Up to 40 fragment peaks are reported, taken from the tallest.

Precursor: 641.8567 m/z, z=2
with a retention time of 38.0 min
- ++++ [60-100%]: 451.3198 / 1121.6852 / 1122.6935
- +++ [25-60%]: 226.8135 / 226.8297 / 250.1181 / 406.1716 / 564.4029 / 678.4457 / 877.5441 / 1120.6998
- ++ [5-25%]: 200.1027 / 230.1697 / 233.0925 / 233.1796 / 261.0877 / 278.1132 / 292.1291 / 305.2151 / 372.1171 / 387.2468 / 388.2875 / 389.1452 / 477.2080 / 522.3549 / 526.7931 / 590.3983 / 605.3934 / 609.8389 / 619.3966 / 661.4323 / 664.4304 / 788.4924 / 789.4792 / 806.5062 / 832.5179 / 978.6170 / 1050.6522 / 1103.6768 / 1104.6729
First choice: NYQAQNLK[TMTpro]
How sure: 99%
Alternatives: none found
Monoisotopic mass: 1281.7002 Da | Precursor mass error: -1.0 ppm | Matched intensity: 48% | Bond coverage: 6 of 7 | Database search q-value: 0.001 | Protein's organism: Bdellovibrio bacteriovorus | Observed mass: 1281.699 Da | Order not shown by the fragments: N1-Y2
Peak assignments:
int QA 200.10
a2+ 250.12
b2-NH3+ 261.09
b2+ 278.11
int YQ 292.13
intact tag 305.22
b3-NH3+ 389.15
b3+ 406.17
y1+ 451.32
b4+ 477.21
y2+ 564.40
y3+ 678.45
y4-H2O+ 788.49
y4-NH3+ 789.48
y4+ 806.51
y5+ 877.54

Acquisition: Digestion enzyme: trypsin. Measurements were performed with Orbitrap Fusion Lumos as the instrument.